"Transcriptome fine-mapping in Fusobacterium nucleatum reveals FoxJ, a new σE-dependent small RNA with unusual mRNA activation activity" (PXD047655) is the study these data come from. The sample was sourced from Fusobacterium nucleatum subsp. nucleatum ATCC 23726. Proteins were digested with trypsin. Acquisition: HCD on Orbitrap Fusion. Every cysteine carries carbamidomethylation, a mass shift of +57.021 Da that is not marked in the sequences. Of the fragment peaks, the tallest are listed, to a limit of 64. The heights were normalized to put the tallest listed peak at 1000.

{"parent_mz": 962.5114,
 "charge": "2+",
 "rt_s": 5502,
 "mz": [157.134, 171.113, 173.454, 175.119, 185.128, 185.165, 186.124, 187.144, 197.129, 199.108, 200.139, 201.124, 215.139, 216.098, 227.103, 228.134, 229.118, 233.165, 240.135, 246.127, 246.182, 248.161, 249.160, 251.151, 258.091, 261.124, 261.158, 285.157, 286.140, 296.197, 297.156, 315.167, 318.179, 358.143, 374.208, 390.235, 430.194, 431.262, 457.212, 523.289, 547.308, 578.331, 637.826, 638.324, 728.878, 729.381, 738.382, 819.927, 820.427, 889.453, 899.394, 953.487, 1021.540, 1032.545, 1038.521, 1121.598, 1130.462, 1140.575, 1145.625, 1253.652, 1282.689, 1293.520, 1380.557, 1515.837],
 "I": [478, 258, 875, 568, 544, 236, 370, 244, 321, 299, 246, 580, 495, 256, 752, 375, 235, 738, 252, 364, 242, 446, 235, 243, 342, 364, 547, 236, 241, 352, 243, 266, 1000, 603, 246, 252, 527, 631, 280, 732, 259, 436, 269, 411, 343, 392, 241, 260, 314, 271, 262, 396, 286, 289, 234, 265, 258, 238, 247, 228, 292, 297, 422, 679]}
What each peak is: 261.16: y2 +NK, 318.18: y3 +G, 431.26: y4 +I, 1032.55: y9, 1145.63: y10 +L, 1282.69: y11 +H, 819.93: y14++ +PCV, 185.13: b2 +AL, 1121.60: b10, 889.45: b16++, 738.38: b13-H2O++, 157.13: a2, 953.49: prec-H2O++, 285.16: IGN internal, 820.43: y14++ isotope
Suggested sequence: ALTPCVHLTQWSVIGNK
Certainty: 0.99
Mass error: +2.4 ppm
Explained intensity: 25%
Bond coverage: 10 of 16
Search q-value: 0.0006
Protein: Thymidylate synthase (thyA, Q8RGP6)
Protein's organism: Fusobacterium nucleatum
Measured neutral mass: 1923.008 Da
Order not shown by the fragments: A1-L2, P4-V6, T9-Q10, W11-V13